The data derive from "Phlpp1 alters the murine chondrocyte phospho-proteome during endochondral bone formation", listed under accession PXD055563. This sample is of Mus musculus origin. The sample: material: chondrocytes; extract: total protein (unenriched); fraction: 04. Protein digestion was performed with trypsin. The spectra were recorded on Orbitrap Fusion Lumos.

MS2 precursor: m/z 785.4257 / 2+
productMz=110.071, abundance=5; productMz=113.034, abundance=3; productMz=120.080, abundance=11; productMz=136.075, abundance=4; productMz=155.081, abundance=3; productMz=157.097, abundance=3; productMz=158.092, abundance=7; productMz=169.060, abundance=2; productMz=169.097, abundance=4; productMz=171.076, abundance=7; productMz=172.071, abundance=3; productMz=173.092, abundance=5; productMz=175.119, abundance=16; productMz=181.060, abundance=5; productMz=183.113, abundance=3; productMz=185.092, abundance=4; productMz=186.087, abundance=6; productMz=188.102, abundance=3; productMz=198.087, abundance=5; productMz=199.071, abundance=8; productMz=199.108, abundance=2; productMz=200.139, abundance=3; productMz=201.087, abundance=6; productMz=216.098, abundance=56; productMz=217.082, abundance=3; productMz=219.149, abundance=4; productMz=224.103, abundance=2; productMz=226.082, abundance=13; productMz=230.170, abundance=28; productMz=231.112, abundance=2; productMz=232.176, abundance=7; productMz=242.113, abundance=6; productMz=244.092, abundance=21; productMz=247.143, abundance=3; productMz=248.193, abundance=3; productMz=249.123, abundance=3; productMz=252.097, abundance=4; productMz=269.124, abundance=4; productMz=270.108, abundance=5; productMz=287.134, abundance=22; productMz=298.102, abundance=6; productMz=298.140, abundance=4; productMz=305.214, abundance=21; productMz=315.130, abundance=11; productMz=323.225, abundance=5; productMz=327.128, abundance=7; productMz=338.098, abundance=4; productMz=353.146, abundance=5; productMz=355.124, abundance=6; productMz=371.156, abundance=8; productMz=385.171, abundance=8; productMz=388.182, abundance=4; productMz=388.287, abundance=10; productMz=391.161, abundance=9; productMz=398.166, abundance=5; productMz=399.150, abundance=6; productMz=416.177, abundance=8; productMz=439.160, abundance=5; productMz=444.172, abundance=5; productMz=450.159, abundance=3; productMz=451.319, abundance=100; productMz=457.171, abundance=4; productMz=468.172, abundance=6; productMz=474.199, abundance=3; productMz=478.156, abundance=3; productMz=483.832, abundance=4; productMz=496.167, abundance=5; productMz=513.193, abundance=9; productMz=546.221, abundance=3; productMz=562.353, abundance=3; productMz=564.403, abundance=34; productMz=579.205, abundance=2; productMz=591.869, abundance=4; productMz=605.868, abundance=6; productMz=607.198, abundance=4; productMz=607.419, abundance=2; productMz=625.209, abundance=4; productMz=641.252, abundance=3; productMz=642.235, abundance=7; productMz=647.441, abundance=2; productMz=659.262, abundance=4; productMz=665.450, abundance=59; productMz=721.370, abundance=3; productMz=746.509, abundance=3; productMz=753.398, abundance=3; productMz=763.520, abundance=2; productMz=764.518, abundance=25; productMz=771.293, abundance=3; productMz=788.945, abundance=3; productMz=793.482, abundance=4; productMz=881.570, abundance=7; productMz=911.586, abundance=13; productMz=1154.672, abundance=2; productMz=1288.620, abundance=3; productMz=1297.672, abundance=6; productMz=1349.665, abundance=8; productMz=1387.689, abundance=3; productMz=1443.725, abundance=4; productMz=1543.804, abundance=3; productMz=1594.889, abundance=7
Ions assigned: y1 (451.319), y2 (564.403), y3 (665.450), y4 (764.518), y5 (911.586), y7 (1154.672), b2 (216.098), b3 (287.134), b4 (416.177), b6 (659.262), y3-H2O (647.441), y4-H2O (746.509), b2-H2O (198.087), b2-NH3 (199.071), b3-H2O (269.124), b3-NH3 (270.108), b4-H2O (398.166), b4-NH3 (399.150), b5-NH3 (513.193), b6-H2O (641.252), b6-NH3 (642.235), a2 (188.102), a4 (388.182), int(NA-CO) (158.092), int(AE-CO) (173.092), int(NA) (186.087), int(AE) (201.087), int(FV-CO) (219.149), int(EN-H2O) (226.082), int(EN) (244.092), int(FV) (247.143), int(NAE) (315.130), int(NEF) (391.161), int(AENE) (444.172), F immonium (120.080), cleaved tag (305.214)
Peptide matches:
- TNAENEFVTIK[TMTpro] | almost certain
Modified residues: a TMTpro tag on K11 | Calculated monoisotopic mass: 1568.8371 Da | Mass error: -0.1 ppm | Matched intensity: 62% | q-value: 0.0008 | Measured neutral mass: 1568.837 Da